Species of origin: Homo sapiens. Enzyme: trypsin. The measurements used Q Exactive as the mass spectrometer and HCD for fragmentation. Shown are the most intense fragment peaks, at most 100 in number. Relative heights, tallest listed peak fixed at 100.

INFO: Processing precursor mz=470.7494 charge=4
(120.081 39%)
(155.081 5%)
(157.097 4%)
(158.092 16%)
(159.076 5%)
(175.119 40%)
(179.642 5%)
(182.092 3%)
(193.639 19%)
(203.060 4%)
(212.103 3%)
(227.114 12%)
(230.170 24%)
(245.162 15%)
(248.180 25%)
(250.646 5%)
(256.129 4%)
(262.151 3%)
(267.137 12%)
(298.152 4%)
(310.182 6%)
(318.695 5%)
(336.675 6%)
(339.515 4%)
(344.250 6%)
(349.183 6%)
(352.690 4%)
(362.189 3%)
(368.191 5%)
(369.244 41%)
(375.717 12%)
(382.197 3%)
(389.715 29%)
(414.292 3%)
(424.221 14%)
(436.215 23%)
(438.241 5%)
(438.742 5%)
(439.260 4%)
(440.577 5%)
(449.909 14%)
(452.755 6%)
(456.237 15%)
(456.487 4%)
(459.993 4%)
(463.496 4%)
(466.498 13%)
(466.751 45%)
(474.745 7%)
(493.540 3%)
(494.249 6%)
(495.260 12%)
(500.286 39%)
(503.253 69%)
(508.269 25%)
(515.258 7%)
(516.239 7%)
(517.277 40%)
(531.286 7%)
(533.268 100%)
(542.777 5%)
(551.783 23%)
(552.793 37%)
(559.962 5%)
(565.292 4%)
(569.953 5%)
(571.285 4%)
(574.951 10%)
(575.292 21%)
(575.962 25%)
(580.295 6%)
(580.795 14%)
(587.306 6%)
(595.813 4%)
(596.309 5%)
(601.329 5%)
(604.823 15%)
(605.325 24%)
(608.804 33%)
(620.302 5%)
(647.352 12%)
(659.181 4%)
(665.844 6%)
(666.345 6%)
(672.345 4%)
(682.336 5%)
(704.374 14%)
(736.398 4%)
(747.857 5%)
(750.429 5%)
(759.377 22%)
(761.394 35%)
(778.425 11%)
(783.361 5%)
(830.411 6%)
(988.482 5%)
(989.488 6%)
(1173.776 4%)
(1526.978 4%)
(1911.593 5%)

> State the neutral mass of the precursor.
The calculation (m/z − 1.00728) × 4 returns 1878.968 Da.

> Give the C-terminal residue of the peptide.
Arginine [R].

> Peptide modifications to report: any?
Yes, record a TMT 6/10/11-plex tag on the N-terminus.

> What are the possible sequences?
1. [+229.1629]-RMFGGPGTASRPSSSR | 0.99

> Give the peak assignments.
{"imm. F": 120.081, "int GP": 155.081, "y1-NH3": 158.092, "int GT": 159.076, "y1": 175.119, "b1^2": 193.639, "int GGP": 212.103, "whole tag": 230.170, "b2-NH3^2": 250.646, "int PGT": 256.129, "y2": 262.151, "y5^2": 267.137, "y6-NH3^2": 336.675, "y3": 349.183, "b4-NH3^2": 352.690, "y11^3": 368.191, "b5^2": 389.715, "y8^2": 424.221, "y4": 436.215, "b6^2": 438.241, "b6^2 iso1": 438.742, "b11^3": 449.909, "b7^2": 466.751, "y9^2": 474.745, "y10-H2O^2": 494.249, "b2-NH3": 500.286, "y10^2": 503.253, "b8-H2O^2": 508.269, "y5-H2O": 515.258, "y5-NH3": 516.239, "b8^2": 517.277, "y5": 533.268, "y11-H2O^2": 542.777, "y11^2": 551.783, "b9^2": 552.793, "y12-H2O^2": 571.285, "y12^2": 580.295, "b10-H2O^2": 587.306, "b10^2": 596.309, "y13^2": 608.804, "b3-NH3": 647.352, "b11-NH3^2": 665.844, "b11-NH3^2 iso1": 666.345, "y6-NH3": 672.345, "y14^2": 682.336, "b4-NH3": 704.374, "y15^2": 747.857, "a5": 750.429, "y7-NH3": 759.377, "b5-NH3": 761.394, "b5": 778.425, "y8-NH3": 830.411, "y10-NH3": 988.482, "y10-NH3 iso1": 989.488}

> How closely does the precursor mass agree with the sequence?
The m/z should be 470.7494 in theory, so the error is 0.0 ppm.

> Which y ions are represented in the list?
y1, y2, y3, y4, y5, y8, y9, y10, y11, y12, y13, y14 and y15.

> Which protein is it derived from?
Vimentin (VIM, P08670), residues 13 to 28.

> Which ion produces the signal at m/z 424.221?
The m/z 424.221 peak is y8^2, meaning the last 8 residues (ASRPSSSR), charge 2+.